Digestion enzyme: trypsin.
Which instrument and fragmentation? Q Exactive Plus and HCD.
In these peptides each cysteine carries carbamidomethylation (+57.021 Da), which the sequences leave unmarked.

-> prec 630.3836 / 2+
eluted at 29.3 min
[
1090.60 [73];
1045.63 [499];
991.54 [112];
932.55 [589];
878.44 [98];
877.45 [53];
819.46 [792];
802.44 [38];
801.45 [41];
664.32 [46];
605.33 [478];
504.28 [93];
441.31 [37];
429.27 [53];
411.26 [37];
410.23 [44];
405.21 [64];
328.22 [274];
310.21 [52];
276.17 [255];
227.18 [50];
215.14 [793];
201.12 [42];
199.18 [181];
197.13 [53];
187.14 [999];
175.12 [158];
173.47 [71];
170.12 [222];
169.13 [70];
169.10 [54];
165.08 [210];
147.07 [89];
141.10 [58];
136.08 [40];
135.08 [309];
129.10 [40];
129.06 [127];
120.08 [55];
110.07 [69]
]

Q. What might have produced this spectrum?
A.
- TLLIK(hib)TVETR	fairly high, 90%

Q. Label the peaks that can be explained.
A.
* 187.14 = a2
* 215.14 = b2
* 819.46 = y6
* 932.55 = y7
* 1045.63 = y8
* 605.33 = y5
* 328.22 = b3
* 276.17 = y2
* 199.18 = int. LL-CO
* 175.12 = y1
* 504.28 = y4
* 405.21 = y3
* 429.27 = int. IK(hib)T
* 197.13 = b2-H2O
* 310.21 = b3-H2O
* 227.18 = int. LL
* 410.23 = y6^2
* 201.12 = int. TV
* 801.45 = y6-H2O
* 802.44 = y6-NH3
* 411.26 = int. IK(hib)T-H2O
* 441.31 = b4